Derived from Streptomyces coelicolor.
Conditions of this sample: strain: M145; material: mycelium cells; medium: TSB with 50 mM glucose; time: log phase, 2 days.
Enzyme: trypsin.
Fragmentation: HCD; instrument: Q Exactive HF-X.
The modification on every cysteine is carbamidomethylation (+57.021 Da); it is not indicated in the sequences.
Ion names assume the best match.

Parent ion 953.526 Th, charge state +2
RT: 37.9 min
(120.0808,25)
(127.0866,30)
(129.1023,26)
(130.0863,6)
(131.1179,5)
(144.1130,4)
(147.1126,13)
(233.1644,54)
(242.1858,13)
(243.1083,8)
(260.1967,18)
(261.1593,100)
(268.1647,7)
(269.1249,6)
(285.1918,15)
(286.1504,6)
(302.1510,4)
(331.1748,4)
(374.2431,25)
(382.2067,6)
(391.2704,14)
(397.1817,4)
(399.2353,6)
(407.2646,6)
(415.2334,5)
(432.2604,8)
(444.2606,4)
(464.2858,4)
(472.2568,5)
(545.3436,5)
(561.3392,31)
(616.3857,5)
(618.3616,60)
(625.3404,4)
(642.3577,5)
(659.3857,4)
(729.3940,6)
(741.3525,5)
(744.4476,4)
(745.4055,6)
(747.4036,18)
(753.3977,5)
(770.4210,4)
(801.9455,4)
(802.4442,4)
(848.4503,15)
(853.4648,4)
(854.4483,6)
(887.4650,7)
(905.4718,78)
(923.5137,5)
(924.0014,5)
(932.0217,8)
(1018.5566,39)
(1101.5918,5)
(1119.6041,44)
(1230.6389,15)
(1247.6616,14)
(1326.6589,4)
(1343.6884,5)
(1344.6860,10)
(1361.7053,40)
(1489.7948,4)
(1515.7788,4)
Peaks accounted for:
m/z 120.0808: Imm-F
m/z 129.1023: y1-H2O+
m/z 130.0863: y1-NH3+
m/z 147.1126: y1+
m/z 233.1644: a2+
m/z 242.1858: y2-H2O+
m/z 243.1083: internal NQ
m/z 260.1967: y2+
m/z 261.1593: b2+
m/z 285.1918: internal LK(+43.01)
m/z 286.1504: internal K(+43.01)N
m/z 302.1510: internal PGF
m/z 374.2431: b3+
m/z 399.2353: internal LK(+43.01)N
m/z 407.2646: y3+
m/z 415.2334: internal PGFL
m/z 432.2604: internal FLK(+43.01)
m/z 464.2858: y4+
m/z 545.3436: b4+
m/z 561.3392: y5+
m/z 618.3616: y6+
m/z 642.3577: b5-NH3+
m/z 659.3857: b5+
m/z 729.3940: y7-H2O+
m/z 747.4036: y7+
m/z 770.4210: b6-NH3+
m/z 848.4503: y8+
m/z 887.4650: y9-H2O+
m/z 905.4718: y9+
m/z 1018.5566: y10+
m/z 1101.5918: y11-H2O+
m/z 1119.6041: y11+
m/z 1230.6389: y12-NH3+
m/z 1247.6616: y12+
m/z 1343.6884: y13-H2O+
m/z 1344.6860: y13-NH3+
m/z 1361.7053: y13+
m/z 1515.7788: y14-NH3+
Interpretation: LFLK(+43.01)NQTLGTEGPGFLK (fairly confident)
Modifications: carbamylation on K4